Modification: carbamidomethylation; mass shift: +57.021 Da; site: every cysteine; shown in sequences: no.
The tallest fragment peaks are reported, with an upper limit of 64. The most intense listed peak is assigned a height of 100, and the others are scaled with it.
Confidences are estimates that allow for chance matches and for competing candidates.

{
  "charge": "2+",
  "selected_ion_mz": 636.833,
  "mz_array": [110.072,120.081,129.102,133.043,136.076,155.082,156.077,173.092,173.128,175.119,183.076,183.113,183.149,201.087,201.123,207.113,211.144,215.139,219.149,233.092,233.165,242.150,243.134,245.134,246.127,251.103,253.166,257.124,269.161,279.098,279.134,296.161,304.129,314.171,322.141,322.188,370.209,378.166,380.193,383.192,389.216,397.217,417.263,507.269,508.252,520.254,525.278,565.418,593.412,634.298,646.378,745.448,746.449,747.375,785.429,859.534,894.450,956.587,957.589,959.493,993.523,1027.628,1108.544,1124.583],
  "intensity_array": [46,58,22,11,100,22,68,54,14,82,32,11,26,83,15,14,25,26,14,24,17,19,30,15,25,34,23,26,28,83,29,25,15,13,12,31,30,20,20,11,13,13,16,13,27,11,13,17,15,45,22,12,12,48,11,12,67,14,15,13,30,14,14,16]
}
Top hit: EALSSFIQQIH
Assignment confidence: 99%
Chemical formula: C57H89N15O18
Calculated monoisotopic mass: 1271.6510 Da
Share of listed intensity explained: 35%
Specificity: one end was not made by the enzyme
Order taken from the database: E1-A2, F6-I7
Explained peaks:
y1: 156.077
y2: 269.161
y3: 397.217
y4: 525.278
y6: 785.429
y8: 959.493
b2: 201.087
b3: 314.171
y3-17: 380.193
y4-18: 507.269
y4-17: 508.252
b2-18: 183.076
b3-18: 296.161
b4-18: 383.192
a2: 173.092
internal SSF-18: 304.129
internal SSF: 322.141
internal IQQ: 370.209
internal FIQ: 389.216
imm H: 110.072
imm F: 120.081

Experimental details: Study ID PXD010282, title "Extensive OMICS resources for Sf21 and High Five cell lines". Organisms in this study: Spodoptera frugiperda and Trichoplusia ni. Sample conditions: strain: Sf21; material: cells; extract: tryptic peptides, high pH reversed-phase prefractionated; method: MaxQuant Andromeda peak list, HCD FTMS. The peptides come from proteins digested with trypsin. Peaks come from MaxQuant's processed lists, in which most multiply charged fragments are given as 1+.